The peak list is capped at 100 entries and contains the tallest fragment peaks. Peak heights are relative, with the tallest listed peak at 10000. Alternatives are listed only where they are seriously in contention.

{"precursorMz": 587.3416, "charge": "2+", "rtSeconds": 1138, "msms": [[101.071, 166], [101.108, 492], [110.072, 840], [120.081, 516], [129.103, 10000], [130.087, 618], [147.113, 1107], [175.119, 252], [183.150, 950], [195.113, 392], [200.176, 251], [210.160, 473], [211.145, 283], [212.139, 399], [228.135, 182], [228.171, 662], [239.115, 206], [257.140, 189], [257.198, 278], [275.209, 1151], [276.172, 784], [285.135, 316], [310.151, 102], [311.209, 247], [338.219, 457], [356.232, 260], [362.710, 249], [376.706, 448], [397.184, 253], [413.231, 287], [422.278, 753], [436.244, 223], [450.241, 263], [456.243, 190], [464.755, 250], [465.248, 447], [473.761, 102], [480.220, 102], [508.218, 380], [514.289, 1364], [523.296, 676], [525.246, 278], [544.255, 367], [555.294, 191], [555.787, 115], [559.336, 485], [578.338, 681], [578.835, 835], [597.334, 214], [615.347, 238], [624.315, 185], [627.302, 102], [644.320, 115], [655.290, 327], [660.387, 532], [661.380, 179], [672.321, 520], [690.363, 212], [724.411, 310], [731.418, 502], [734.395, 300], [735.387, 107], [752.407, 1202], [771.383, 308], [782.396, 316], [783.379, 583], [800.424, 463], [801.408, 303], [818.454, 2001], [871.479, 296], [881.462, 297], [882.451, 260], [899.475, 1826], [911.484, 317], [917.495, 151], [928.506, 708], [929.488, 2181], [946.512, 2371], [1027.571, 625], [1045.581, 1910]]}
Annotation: 101.071 [immonium Q], 101.108 [a1+], 110.072 [immonium H], 120.081 [immonium F], 129.103 [y1-H2O+], 130.087 [y1-NH3+], 147.113 [y1+], 200.176 [a2+], 210.160 [b2-H2O+], 211.145 [b2-NH3+], 228.135 [VQ internal], 228.171 [b2+], 239.115 [TH internal], 257.140 [HF-CO internal], 257.198 [y2-H2O+], 275.209 [y2+], 276.172 [FK internal], 285.135 [HF internal], 310.151 [ATH internal], 338.219 [b3-H2O+], 356.232 [b3+], 376.706 [b7++], 397.184 [SATH internal], 413.231 [HFK internal], 422.278 [y3+], 450.241 [b8++], 464.755 [y8-H2O++], 465.248 [y8-NH3++], 473.761 [y8++], 523.296 [y9++], 559.336 [y4+], 578.338 [parent-H2O++], 578.835 [parent-NH3++], 597.334 [b6-H2O+], 615.347 [b6+], 660.387 [y5+], 724.411 [a7+], 731.418 [y6+], 734.395 [b7-H2O+], 735.387 [b7-NH3+], 752.407 [b7+], 818.454 [y7+], 871.479 [a8+], 881.462 [b8-H2O+], 882.451 [b8-NH3+], 899.475 [b8+], 928.506 [y8-H2O+], 929.488 [y8-NH3+], 946.512 [y8+], 1027.571 [b9+], 1045.581 [y9+]
Best match: KVQSATHFKK, almost certain
Modified residues: none
Chemical formula: C53H88N16O14
Calculated monoisotopic mass: 1172.6666 Da
Mass error: +1.7 ppm
Precursor neutral mass: 1172.669 Da

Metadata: The specimen is from Homo sapiens. Cleavage enzyme: trypsin. Fragmentation was carried out by HCD.